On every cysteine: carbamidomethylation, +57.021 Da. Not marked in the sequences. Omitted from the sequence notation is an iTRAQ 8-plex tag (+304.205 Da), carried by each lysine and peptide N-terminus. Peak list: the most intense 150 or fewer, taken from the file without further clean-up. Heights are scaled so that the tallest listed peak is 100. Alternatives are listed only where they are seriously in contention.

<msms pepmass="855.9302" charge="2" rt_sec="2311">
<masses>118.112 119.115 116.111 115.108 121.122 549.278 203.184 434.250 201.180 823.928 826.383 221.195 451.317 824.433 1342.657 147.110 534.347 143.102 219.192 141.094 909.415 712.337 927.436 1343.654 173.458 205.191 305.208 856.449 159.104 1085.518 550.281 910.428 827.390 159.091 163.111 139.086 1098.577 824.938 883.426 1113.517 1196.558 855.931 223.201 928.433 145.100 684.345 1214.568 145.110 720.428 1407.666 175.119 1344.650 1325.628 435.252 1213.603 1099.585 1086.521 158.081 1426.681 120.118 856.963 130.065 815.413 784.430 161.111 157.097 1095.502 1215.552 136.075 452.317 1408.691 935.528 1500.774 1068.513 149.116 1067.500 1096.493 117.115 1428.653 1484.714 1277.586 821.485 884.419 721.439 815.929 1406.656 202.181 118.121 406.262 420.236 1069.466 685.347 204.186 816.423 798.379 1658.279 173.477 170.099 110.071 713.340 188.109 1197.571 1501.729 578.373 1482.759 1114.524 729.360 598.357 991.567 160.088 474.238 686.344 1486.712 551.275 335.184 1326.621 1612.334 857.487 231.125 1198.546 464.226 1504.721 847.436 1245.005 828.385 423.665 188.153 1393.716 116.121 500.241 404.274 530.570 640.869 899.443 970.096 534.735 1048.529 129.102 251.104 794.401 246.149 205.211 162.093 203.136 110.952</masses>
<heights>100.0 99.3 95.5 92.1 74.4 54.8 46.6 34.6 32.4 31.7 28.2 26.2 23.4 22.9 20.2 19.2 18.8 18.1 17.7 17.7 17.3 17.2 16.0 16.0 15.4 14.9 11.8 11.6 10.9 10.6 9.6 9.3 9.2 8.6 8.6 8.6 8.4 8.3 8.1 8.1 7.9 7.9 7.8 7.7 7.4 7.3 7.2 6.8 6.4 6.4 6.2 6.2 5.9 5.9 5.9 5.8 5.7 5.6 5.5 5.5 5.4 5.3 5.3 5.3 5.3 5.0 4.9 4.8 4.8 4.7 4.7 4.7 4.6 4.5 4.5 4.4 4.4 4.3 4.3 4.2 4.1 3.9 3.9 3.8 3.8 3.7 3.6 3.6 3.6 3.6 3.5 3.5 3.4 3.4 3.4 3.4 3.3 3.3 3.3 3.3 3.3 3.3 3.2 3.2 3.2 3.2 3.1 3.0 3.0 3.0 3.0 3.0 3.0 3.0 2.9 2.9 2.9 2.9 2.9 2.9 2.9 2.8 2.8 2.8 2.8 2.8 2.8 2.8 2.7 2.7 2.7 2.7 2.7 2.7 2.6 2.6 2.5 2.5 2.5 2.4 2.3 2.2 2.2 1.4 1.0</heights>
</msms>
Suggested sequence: EDYNTWM[+15.9949]K
Certainty: almost certain, 99%
Chemical formula: C62[13C]14H115N17[15N]2O23S
Intensity explained: 59%
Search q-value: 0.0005
Residues the ladder does not order: none
Peak identities: 115.108 reporter, 116.111 reporter, 116.121 reporter, 117.115 reporter, 118.112 reporter, 118.121 reporter, 119.115 reporter, 120.118 reporter, 121.122 reporter, 136.075 imm(Y), 159.091 imm(W), 406.262 a(1), 434.250 b(1), 435.252 b(1) M+1, 451.317 y(1), 452.317 y(1) M+1, 549.278 b(2), 550.281 b(2) M+1, 598.357 y(2), 684.345 a(3), 685.347 a(3) M+1, 712.337 b(3), 713.340 b(3) M+1, 720.428 y(3)-64, 784.430 y(3), 821.485 y(4)-64, 823.928 p-64^2, 824.433 p-64^2 M+1, 824.938 p-64^2 M+2, 826.383 b(4), 827.390 b(4) M+1, 847.436 p-17^2, 855.931 p^2, 899.443 a(5), 909.415 b(5)-18, 927.436 b(5), 928.433 b(5) M+1, 935.528 y(5)-64, 1085.518 a(6), 1086.521 a(6) M+1, 1095.502 b(6)-18, 1098.577 y(6)-64, 1099.585 y(6)-64 M+1, 1113.517 b(6), 1114.524 b(6) M+1, 1213.603 y(7)-64, 1277.586 y(7)

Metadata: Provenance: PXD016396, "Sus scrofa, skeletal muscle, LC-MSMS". Material from Sus scrofa domesticus was analysed. Sample conditions: run type: fraction series; strain: Duroc x Landrace x Large White crossbred; material: longissimus dorsi skeletal muscle; multiplexed diets: control (1.31% lysine), lysine deficiency (0.83% lysine), lysine rescue, pooled reference; fraction: 10. Enzyme used for proteolysis: trypsin. Recorded with HCD fragmentation (instrument: Orbitrap Fusion).